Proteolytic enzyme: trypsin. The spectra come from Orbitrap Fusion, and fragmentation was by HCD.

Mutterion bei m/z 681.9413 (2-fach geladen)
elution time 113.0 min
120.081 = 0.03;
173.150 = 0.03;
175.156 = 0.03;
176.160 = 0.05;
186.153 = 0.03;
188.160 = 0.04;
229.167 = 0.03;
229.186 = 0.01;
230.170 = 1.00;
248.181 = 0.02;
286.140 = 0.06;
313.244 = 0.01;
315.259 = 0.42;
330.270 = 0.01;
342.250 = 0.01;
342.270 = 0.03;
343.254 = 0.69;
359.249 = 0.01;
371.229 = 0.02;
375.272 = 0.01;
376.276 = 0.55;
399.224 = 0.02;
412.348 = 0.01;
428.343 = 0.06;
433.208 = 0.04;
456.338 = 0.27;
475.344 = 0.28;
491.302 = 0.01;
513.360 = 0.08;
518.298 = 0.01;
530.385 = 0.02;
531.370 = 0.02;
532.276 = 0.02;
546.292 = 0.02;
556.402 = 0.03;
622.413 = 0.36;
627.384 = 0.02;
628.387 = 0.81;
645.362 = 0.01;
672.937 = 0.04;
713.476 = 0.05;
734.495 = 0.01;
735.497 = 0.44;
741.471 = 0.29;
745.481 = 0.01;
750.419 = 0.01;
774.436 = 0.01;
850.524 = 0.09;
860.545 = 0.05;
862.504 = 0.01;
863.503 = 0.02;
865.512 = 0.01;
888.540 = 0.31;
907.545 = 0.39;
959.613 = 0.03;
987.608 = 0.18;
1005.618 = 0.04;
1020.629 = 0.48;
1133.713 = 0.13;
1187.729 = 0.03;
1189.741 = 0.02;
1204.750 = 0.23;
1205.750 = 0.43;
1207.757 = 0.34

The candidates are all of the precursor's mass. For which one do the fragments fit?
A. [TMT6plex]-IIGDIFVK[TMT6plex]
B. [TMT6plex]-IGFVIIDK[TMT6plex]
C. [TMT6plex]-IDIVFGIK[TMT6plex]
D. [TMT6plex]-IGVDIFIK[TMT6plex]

Result: A, [TMT6plex]-IIGDIFVK[TMT6plex]. b and y ion matches: 14 for A, 5 for B, 4 for C and 4 for D.

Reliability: confident
Interpreted peaks: y1 at 376.28, y2 at 475.34, y3 at 622.41, y4 at 735.50, y5 at 850.52, y6 at 907.55, y7 at 1020.63, b1 at 343.25, b2 at 456.34, b3 at 513.36, b4 at 628.39, b5 at 741.47, b6 at 888.54, b7 at 987.61, y1-NH3 at 359.25, a1 at 315.26, a2 at 428.34, a5 at 713.48, a6 at 860.55, a7 at 959.61, prec-H2O²⁺ at 672.94, internal IGD at 286.14, internal IGDI at 399.22, internal GDIF at 433.21, Imm-F at 120.08, whole tag at 230.17